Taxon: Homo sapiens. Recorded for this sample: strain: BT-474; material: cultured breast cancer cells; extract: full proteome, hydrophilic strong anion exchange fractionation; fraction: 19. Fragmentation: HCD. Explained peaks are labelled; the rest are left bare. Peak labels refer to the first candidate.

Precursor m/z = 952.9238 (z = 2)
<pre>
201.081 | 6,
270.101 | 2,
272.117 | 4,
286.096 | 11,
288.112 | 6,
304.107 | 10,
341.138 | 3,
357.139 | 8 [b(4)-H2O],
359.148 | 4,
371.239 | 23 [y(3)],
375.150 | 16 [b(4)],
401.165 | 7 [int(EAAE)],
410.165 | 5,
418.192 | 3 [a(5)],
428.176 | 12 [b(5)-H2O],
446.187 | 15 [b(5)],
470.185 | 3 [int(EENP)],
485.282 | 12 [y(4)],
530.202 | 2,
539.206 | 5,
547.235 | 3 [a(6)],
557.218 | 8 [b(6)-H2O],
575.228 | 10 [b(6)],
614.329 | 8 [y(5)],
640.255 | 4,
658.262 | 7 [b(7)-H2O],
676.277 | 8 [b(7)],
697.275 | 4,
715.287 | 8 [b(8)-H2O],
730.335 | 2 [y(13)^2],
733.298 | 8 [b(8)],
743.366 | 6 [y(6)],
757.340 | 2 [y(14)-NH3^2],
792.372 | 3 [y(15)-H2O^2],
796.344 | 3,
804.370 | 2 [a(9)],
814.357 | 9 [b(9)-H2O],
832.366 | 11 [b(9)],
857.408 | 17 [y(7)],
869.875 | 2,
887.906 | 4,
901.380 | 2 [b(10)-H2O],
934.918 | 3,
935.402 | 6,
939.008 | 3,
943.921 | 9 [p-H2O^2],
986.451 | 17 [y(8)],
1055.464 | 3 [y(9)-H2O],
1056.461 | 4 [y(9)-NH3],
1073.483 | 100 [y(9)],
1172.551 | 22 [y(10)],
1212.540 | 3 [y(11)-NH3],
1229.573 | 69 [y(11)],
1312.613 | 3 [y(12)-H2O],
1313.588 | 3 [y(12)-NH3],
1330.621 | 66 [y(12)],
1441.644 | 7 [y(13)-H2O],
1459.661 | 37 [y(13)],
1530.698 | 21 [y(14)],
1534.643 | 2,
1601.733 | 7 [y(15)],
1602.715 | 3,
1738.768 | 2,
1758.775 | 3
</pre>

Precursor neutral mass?
The neutral mass is 1903.833 Da, from (m/z − 1.00728) × 2.

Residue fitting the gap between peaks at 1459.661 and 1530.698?
With a residue mass of 71.037, alanine (A) matches the gap of 71.037.

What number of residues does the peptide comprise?
The peptide has 18 residues.

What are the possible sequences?
SSEAAETGVSENEENPVR
ID confidence: 99%
Lower-ranked matches: none in contention

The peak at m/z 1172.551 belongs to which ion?
It is y(10) at m/z 1172.551: the last 10 residues (VSENEENPVR), charge 1+.